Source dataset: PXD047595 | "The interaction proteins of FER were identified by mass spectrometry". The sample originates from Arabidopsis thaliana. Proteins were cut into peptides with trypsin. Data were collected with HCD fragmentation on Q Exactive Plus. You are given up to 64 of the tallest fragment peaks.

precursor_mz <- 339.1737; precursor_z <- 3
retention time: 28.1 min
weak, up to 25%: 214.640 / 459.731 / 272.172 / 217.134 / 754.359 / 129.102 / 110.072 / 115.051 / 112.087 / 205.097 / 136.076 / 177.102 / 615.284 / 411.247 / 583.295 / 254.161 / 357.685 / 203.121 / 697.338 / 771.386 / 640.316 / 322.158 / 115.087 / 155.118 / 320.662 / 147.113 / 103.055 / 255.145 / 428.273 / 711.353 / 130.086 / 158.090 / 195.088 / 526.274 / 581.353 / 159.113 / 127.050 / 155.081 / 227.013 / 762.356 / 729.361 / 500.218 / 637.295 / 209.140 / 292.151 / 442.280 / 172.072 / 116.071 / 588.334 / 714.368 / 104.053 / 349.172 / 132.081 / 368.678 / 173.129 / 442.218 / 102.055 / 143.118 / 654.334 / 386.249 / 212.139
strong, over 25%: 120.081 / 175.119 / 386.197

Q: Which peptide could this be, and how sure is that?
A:
- PFGGGGDRPR (0.99)

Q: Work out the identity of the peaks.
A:
112.09  immonium R-NH3
115.05  int GG
120.08  immonium F
158.09  y1-NH3
172.07  int GGG
175.12  y1
177.10  int FG-CO
205.10  int FG
214.64  y3++
217.13  a2
254.16  y2-H2O
255.15  y2-NH3
272.17  y2
292.15  y5-NH3++
320.66  y6-NH3++
349.17  y7-NH3++
357.69  y7++
386.20  y8++
411.25  y3-NH3
428.27  y3
459.73  y9++
526.27  y4-NH3
583.30  y5-NH3
640.32  y6-NH3
697.34  y7-NH3
714.37  y7
754.36  y8-NH3
771.39  y8

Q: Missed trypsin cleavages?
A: It has none.

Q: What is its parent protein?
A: Small ribosomal subunit protein eS10y (RPS10B, Q9FFS8), residues 102 to 111.

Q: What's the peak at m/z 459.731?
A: The identity of the m/z 459.731 peak is y9++: the last 9 residues (FGGGGDRPR), charge 2+.

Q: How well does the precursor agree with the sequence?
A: The expected m/z is 339.1738, making the error -0.3 ppm.